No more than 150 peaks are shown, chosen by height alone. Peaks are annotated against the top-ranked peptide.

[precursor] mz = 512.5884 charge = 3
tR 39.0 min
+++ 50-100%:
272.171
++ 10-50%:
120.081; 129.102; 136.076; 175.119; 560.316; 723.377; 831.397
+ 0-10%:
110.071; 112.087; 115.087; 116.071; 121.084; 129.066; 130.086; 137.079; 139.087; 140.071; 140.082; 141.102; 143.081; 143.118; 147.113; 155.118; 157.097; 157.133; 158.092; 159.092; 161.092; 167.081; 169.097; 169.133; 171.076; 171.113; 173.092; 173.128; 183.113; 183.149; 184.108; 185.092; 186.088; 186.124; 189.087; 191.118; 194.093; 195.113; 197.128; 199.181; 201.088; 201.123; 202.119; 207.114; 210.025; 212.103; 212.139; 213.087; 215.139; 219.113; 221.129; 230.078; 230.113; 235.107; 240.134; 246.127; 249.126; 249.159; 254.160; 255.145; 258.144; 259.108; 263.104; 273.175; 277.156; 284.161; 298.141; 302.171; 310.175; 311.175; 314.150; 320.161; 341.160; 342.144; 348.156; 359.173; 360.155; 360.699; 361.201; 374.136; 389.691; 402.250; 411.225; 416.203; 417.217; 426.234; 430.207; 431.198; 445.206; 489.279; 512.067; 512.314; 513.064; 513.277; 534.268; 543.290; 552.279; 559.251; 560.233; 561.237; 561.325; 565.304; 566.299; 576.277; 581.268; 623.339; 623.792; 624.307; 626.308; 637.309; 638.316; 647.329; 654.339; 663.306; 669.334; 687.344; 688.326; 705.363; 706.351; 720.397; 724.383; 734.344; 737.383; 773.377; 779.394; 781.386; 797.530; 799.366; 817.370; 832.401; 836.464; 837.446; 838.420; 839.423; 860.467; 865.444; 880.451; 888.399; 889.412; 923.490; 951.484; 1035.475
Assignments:
y1	175.119
y2	272.171
y4	534.268
y5	663.306
y6	734.344
y7	831.397
y7^2+	416.203
b2	230.113
b6	705.363
y1-NH3	158.092
y2-H2O	254.160
y2-NH3	255.145
b2-H2O	212.103
b2-NH3	213.087
b3-H2O	359.173
b3-NH3	360.155
b4-H2O	430.207
b5-H2O	559.251
b5-NH3	560.233
b6-H2O	687.344
b6-NH3	688.326
b11-H2O^2+	623.792
a2	202.119
int(PA-CO)	141.102
int(PA)	169.097
int(AE-CO)	173.092
int(FA-CO)	191.118
int(AE)	201.088
int(FA)	219.113
int(FD-CO)	235.107
int(EK-H2O)	240.134
int(EK)	258.144
int(FD)	263.104
int(PAE)	298.141
int(TFA)	320.161
int(FAE)	348.156
int(AEKP)	426.234
int(PAEF)	445.206
imm R-NH3	112.087
imm F	120.081
imm F isotope	121.084
y2 isotope	273.175
b5-NH3 isotope	561.237
y7 isotope	832.401
First choice: QTFAEKPAEFDPR, firm
Molecular formula: C69H102N18O22
Monoisotopic mass: 1534.7416 Da
Explained intensity: 51%
Bond coverage: 7 of 12
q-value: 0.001
Neutral mass: 1534.743 Da

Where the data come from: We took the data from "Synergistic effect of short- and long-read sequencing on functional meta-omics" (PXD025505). Sample details: organism: human gut metagenome; material: feces; clinical group: healthy; extract: protein fraction from sequential DNA/RNA/protein extraction, in-gel tryptic digest. Proteolysis: trypsin. Measurements were performed with Q Exactive HF as the instrument.